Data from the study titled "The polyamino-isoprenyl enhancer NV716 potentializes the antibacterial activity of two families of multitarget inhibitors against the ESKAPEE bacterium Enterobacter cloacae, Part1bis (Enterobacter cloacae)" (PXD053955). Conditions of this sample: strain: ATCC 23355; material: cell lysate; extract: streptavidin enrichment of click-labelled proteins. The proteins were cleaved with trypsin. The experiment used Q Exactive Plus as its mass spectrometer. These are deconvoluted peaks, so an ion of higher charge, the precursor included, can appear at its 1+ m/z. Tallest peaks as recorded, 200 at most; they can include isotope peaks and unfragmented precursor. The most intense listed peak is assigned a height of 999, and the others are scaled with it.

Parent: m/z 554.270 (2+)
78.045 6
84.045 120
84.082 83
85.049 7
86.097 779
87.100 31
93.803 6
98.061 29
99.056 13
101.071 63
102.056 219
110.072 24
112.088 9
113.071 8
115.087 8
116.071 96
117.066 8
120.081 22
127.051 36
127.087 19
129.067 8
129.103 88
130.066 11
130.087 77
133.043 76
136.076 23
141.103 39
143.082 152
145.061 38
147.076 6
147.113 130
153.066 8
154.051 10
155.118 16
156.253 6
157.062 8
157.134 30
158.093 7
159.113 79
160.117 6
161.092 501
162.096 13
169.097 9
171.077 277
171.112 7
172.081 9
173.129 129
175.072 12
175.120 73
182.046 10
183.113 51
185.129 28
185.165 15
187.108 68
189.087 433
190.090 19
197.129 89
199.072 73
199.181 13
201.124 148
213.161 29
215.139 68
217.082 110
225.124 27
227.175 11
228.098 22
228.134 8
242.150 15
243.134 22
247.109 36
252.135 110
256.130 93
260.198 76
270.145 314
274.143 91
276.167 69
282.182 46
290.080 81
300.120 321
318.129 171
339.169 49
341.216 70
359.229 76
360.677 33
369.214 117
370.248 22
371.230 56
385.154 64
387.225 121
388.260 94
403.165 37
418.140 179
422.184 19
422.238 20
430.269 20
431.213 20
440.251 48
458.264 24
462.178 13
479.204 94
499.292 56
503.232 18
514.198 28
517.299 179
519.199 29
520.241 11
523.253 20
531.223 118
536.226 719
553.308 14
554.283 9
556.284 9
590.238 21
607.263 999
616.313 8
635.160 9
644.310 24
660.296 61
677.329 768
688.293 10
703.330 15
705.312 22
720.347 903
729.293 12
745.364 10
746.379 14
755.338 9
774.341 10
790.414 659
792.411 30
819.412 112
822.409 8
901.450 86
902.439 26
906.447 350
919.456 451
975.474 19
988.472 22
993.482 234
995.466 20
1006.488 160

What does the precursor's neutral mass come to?
1106.525 Da; that is (m/z − 1.00728) times 2.

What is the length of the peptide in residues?
Residues: 9.

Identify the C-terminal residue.
The residue is lysine (K).

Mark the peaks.
y1 +K (147.11) | y2 +L (260.20) | y3 +Q (388.26) | y4 +E (517.30) | y5 +C[Carbamidomethyl] (677.33) | y5 2+ (339.17) | y6 +I (790.41) | y7 +E (919.46) | y8 +S (1006.49) | b2 +TS (189.09) | b3 +E (318.13) | b4 +I (431.21) | y1-H2O (129.10) | y1-NH3 (130.09) | y3-H2O (370.25) | y3-NH3 (371.23) | y4-H2O (499.29) | y5-NH3 (660.30) | y7-H2O (901.45) | y7-NH3 (902.44) | y8-H2O (988.47) | b2-H2O (171.08) | b3-H2O (300.12) | a2 (161.09) | SE-H2O internal (199.07) | EI-CO internal (215.14) | SE internal (217.08) | EI-H2O internal (225.12) | QL internal (242.15) | EI internal (243.13) | C[Carbamidomethyl]E internal (290.08) | EIC[Carbamidomethyl]-H2O internal (385.15) | EIC[Carbamidomethyl] internal (403.17) | C[Carbamidomethyl]EQ internal (418.14) | IC[Carbamidomethyl]EQ internal (531.22) | imm. E-H2O (84.05) | imm. K-NH3 (84.08) | imm. L/I (86.10) | imm. Q (101.07) | imm. E (102.06) | imm. C(cam) (133.04) | imm. E-H2O isotope (85.05) | imm. L/I isotope (87.10) | a2 isotope (162.10) | b2-H2O isotope (172.08) | b2 isotope (190.09)

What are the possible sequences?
{"TSEIC[Carbamidomethyl]EQLK": 0.99}

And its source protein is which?
Glycerol kinase (glpK, A0ABD0BJI0), residues 109 to 117.

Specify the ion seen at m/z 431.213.
m/z: 431.213 | Ion: b4 | Description: the first 4 residues (TSEI), charge 1+